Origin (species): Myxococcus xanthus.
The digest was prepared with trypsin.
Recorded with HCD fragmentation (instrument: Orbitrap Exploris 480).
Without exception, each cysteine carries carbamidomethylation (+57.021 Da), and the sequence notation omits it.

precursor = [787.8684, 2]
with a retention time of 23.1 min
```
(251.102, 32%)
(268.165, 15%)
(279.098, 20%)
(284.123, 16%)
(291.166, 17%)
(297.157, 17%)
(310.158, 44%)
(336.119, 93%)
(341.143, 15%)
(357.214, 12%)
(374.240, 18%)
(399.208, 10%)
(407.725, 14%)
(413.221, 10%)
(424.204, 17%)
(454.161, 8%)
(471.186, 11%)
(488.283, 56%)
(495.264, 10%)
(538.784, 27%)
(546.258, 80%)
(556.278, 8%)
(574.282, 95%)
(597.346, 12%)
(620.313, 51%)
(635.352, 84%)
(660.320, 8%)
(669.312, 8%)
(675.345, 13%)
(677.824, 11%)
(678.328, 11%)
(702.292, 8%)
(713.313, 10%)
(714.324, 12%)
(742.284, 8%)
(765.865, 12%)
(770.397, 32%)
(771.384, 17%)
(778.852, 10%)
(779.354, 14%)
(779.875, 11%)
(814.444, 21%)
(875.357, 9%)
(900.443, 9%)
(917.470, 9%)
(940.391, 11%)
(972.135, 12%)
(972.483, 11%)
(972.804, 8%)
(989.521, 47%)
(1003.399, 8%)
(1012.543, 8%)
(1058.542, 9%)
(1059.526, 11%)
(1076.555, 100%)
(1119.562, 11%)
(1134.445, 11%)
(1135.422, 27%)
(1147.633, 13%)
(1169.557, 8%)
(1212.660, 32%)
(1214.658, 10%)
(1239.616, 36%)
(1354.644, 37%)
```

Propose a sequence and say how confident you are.
GYDYSK[+226.0776]FNQVK - good

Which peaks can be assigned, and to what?
251.102 [internal YS], 279.098 [internal YD], 336.119 [b3], 357.214 [y3-NH3], 374.240 [y3], 488.283 [y4], 495.264 [y6^2+], 538.784 [y7^2+], 620.313 [y8^2+], 635.352 [y5], 669.312 [y9-NH3^2+], 677.824 [y9^2+], 678.328 [y9^2+ M+1], 779.354 [precursor-NH3^2+], 940.391 [b6], 989.521 [y6], 1058.542 [y7-H2O], 1059.526 [y7-NH3], 1076.555 [y7], 1239.616 [y8], 1354.644 [y9]

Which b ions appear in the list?
b3 and b6.

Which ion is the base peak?
The m/z 1076.555 peak is y7, meaning the last 7 residues (SKFNQVK), charge 1+.

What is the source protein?
DUF507 family protein (HNV28_17400, A0A7Y4JCT4), residues 65 to 75; number of other genes with the same peptide: 1.

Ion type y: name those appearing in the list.
y3, y4, y5, y6, y7, y8 and y9.